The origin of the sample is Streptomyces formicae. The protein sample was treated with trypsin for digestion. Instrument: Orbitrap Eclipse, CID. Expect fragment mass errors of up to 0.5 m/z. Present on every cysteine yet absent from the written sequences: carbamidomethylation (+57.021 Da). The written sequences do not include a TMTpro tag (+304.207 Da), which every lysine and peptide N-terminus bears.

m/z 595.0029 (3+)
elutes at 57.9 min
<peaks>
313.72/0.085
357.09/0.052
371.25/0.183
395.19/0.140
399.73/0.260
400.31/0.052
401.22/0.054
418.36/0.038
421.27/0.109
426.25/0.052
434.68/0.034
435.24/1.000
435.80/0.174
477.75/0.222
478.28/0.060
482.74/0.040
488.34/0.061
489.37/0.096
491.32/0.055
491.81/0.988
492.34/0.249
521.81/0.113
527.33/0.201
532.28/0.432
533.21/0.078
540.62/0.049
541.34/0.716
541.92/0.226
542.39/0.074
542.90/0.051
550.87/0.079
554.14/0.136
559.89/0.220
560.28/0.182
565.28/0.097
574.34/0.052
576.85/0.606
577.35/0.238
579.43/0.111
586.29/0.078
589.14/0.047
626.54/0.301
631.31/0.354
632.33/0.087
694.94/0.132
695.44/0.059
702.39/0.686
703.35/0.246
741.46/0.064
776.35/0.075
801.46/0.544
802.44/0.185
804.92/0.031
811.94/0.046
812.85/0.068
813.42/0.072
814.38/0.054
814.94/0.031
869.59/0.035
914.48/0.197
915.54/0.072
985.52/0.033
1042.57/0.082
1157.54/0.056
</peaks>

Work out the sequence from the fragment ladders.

Precursor m/z = 595.0029, charge = 3+, neutral mass = 1781.987 Da.

From a start of water plus a proton (19.018), the y ions read from the C-terminal end:
y ion 395.19: +376.17 = residues not identified by this step
y ion 532.28: +137.09 = H
y ion 631.31: +99.03 = V
y ion 702.39: +71.08 = A
y ion 801.46: +99.07 = V
y ion 914.48: +113.02 = L/I
y ion 985.52: +71.04 = A
y ion 1042.57: +57.05 = G
y ion 1157.54: +114.97 = D
Last y -> MH+ (whole peptide): 625.45 = residues not identified by this step

In the b series, reading runs from the N-terminus and begins at a proton (1.007):
b1 418.36: +417.35 = L/I with the terminal +304.21
b2 489.37: +71.01 = A
b4 741.46: +252.09 = a gap that could be D + H
b ion 869.59: +128.13 = a gap that could be Q, or A + G

Between the cleavages of b 489.37 and y 1157.54, by the precursor mass: 137.09 = H

These singly charged ions give only part of the sequence: LAHDGALVAVH{376.17}. Any L could be I.

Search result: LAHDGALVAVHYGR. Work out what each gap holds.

376.17 = YGR (calculated 376.186)
Calculated mass 1781.986 Da; observed 1781.987 Da.

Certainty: 0.99
Fragment assignments: 313.72 is b3^2+, 371.25 is b4^2+, 395.19 is y3, 399.73 is b5^2+, 401.22 is y7^2+, 418.36 is b1, 435.24 is b6^2+, 489.37 is b2, 491.81 is b7^2+, 521.81 is y10^2+, 532.28 is y4, 533.21 is y4 13C, 541.34 is b8^2+, 576.85 is b9^2+, 579.43 is y11^2+, 626.54 is b10^2+, 631.31 is y5, 632.33 is y5 13C, 694.94 is b11^2+, 702.39 is y6, 703.35 is y6 13C, 741.46 is b4, 776.35 is b12^2+, 801.46 is y7, 802.44 is y7 13C, 804.92 is b13^2+, 869.59 is b6, 914.48 is y8, 915.54 is y8 13C, 985.52 is y9, 1042.57 is y10, 1157.54 is y11